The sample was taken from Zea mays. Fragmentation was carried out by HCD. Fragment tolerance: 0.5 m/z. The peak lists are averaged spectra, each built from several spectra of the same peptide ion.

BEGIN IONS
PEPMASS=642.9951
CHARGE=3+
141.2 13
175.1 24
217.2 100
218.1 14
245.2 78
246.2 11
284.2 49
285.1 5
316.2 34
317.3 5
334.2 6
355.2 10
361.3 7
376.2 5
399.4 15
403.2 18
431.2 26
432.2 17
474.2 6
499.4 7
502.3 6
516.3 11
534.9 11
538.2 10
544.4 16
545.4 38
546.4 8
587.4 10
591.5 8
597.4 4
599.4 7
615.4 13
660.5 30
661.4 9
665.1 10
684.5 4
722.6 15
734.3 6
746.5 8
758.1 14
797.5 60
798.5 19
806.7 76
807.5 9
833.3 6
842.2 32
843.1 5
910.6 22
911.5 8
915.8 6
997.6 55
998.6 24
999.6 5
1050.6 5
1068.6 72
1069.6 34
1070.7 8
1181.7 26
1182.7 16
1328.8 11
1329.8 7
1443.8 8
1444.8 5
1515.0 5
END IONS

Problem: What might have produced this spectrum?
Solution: PFAPADFLASLHDLAADR
Conf.: secure

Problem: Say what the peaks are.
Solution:
a2+ 217.2
b2+ 245.2
y15++ 806.7
y10+ 1068.6
y7+ 797.5
y9+ 997.6
y5+ 545.4
y10+ M+1 1069.6
b3+ 316.2
y16++ 842.2
y6+ 660.5
y11+ 1181.7
y1+ 175.1
y9+ M+1 998.6
y8+ 910.6
y7+ M+1 798.5
y11+ M+1 1182.7
y13++ 722.6
y7++ 399.4
y14++ 758.1
y10++ 534.9
y12+ 1328.8
y12++ 665.1
y15+++ 538.2
y6+ M+1 661.4
y5+ M+1 546.4
b7+ 746.5
y8+ M+1 911.5
y11++ 591.5
y13+ 1443.8
y3+ 361.3
y9++ 499.4
y12+ M+1 1329.8
b6+ 599.4
y17++ 915.8
y14+ 1515.0
y10-H2O+ 1050.6
y13+ M+1 1444.8

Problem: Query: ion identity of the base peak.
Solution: The peak at m/z 217.2 is assigned to a2+, which represents the first 2 residues (PF), charge 1+, minus CO.

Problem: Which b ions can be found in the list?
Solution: b2, b3, b6 and b7.

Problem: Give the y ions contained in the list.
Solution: y1, y3, y5, y6, y7, y8, y9, y10, y11, y12, y13, y14, y15, y16 and y17.